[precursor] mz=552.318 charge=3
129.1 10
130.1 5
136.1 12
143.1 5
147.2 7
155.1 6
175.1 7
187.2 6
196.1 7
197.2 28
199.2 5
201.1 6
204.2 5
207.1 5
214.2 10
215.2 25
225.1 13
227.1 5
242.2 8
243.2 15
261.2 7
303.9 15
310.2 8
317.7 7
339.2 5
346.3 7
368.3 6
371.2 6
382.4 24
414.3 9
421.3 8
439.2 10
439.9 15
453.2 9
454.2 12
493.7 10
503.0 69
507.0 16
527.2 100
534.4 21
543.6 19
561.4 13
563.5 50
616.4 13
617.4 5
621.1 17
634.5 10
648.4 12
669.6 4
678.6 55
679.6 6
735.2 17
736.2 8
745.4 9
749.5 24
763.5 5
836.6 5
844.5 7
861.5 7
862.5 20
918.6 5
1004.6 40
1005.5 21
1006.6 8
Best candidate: KSTPLHLAAGYNRVK [55%]; alternatively KNQALNIAWQKVNK [15%]
Another sequence also explains some of the peaks.
Precursor neutral mass: 1653.932 Da
Fragment ions, assuming the first:
m/z 147.2: y1
m/z 439.9: y8++
m/z 414.3: b4
m/z 527.2: b5
m/z 129.1: y1-H2O
m/z 199.2: b2-NH3
m/z 561.4: b11-H2O++
m/z 136.1: Imm-Y

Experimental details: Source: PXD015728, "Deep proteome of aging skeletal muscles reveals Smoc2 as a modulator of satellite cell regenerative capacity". This one is from Homo sapiens. Protein digestion was performed with trypsin. The experiment used Orbitrap Fusion Lumos as its mass spectrometer. Fragment tolerance: 0.5 m/z.